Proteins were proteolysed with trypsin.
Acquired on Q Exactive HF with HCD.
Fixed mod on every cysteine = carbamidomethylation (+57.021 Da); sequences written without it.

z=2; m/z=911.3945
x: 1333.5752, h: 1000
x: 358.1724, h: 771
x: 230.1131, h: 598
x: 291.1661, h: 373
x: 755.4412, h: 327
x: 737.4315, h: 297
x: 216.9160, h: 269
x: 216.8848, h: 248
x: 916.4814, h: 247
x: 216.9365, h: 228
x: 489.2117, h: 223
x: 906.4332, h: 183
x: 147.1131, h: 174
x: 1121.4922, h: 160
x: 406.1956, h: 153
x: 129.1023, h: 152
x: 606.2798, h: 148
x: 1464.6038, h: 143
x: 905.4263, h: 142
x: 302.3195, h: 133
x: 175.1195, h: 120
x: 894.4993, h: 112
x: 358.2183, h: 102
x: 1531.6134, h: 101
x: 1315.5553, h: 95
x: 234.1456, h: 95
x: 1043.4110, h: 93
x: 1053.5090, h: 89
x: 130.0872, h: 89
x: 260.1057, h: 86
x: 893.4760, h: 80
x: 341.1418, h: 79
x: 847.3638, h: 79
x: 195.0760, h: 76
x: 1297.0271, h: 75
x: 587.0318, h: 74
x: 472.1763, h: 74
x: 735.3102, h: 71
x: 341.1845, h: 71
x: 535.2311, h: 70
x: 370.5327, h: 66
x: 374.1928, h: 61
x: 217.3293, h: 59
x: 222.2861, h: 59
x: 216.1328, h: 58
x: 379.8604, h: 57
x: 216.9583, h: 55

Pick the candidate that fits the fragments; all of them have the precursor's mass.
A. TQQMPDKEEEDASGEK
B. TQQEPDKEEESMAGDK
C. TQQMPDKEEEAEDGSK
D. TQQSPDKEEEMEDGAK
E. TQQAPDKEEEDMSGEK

The answer is C, TQQMPDKEEEAEDGSK. How many b and y ions does each candidate match? 9 for A, 4 for B, 14 for C, 4 for D and 4 for E.

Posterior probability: 99%
Matched peaks:
- 1333.5752: y12
- 358.1724: b3
- 230.1131: b2
- 291.1661: y3
- 489.2117: b4
- 147.1131: y1
- 1121.4922: y10
- 406.1956: y4
- 129.1023: y1-H2O
- 606.2798: y6
- 1464.6038: y13
- 1531.6134: b13
- 1315.5553: y12-H2O
- 234.1456: y2
- 130.0872: y1-NH3
- 260.1057: internal QM
- 341.1418: b3-NH3
- 735.3102: y7
- 341.1845: internal PDK
- 535.2311: y5
- 216.1328: y2-H2O